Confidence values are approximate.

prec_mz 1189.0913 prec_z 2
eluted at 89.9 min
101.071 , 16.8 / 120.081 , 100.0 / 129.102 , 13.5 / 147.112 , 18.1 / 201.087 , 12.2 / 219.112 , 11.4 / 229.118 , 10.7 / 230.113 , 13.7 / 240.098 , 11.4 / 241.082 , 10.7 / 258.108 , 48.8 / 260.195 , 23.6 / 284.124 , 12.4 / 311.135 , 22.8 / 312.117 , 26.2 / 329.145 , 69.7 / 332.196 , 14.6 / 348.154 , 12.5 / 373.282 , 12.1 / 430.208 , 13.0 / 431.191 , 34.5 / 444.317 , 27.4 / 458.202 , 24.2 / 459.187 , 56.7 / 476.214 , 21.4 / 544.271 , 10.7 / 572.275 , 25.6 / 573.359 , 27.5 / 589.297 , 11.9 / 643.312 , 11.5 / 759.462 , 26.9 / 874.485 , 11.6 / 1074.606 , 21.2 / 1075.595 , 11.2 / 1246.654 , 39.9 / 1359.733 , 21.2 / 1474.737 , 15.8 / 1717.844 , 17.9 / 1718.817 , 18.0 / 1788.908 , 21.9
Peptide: QEAFLANEDLGDSLDSVEALIK
Certainty: 99%
Alternatives: none close
Modifications: none
Precursor mass error: -0.7 ppm
Backbone bonds with an ion: 15 of 21
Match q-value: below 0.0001
Organism: Drosophila melanogaster
Precursor neutral mass: 2376.168 Da
Peak identities: 101.071 = a1+, 120.081 = immonium F, 129.102 = y1-H2O+, 147.112 = y1+, 201.087 = internal EA, 219.112 = internal AF, 229.118 = internal DL, 230.113 = a2+, 240.098 = b2-H2O+, 241.082 = b2-NH3+, 258.108 = b2+, 260.195 = y2+, 311.135 = b3-H2O+, 312.117 = b3-NH3+, 329.145 = b3+, 332.196 = internal AFL, 348.154 = internal EAF, 373.282 = y3+, 444.317 = y4+, 458.202 = b4-H2O+, 459.187 = b4-NH3+, 476.214 = b4+, 572.275 = b5-NH3+, 573.359 = y5+, 589.297 = b5+, 643.312 = b6-NH3+, 759.462 = y7+, 874.485 = y8+, 1074.606 = y10+, 1246.654 = y12+, 1359.733 = y13+, 1717.844 = y16+

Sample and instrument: The sample under study is from Drosophila melanogaster. Digested with trypsin. Run on Q Exactive, fragmented with HCD.